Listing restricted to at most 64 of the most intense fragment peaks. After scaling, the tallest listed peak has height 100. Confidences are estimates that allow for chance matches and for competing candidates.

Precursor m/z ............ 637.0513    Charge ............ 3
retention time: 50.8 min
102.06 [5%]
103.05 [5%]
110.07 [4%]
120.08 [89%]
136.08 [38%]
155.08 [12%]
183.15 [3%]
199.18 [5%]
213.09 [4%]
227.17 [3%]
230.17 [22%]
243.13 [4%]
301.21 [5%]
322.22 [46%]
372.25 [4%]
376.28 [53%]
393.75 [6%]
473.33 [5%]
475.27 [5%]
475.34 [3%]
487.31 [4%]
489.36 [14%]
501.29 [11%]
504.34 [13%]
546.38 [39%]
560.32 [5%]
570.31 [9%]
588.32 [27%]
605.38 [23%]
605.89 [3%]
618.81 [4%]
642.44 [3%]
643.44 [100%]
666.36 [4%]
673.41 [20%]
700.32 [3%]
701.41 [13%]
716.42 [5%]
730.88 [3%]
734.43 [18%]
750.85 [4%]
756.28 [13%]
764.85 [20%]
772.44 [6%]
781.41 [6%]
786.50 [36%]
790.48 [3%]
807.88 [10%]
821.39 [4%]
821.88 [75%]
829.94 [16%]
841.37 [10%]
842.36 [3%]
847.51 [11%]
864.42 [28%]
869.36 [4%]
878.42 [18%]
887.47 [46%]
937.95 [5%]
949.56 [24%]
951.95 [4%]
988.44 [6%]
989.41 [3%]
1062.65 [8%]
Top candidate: [+229.1629]-TATGLLYIIETQK[+229.1629] - 99%
Calculated monoisotopic mass: 1908.1338 Da | Precursor error: -0.9 ppm | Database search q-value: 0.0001 | Neutral mass: 1908.132 Da | Residues the ladder does not order: T1-G4
Identified fragments: y1 376.28; y2 504.34; y3 605.38; y4 734.43; y5 847.51; b4 560.32; b5 673.41; b6 786.50; b7 949.56; b8 1062.65; y2-NH3 487.31; y4-H2O 716.42; immonium E 102.06; immonium Y 136.08; tag ion 230.17

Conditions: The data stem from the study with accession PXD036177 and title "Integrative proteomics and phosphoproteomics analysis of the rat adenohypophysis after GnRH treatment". The specimen is from Rattus norvegicus. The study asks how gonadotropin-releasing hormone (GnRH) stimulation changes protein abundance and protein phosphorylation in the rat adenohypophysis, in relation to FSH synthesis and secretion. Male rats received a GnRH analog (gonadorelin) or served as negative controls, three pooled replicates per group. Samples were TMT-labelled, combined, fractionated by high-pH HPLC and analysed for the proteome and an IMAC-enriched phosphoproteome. Experimental condition: material: adenohypophysis; multiplexed conditions: negative control and GnRH (gonadorelin) treated. Digestion protease: trypsin. Tandem mass spectra were obtained on Q Exactive HF by means of HCD fragmentation.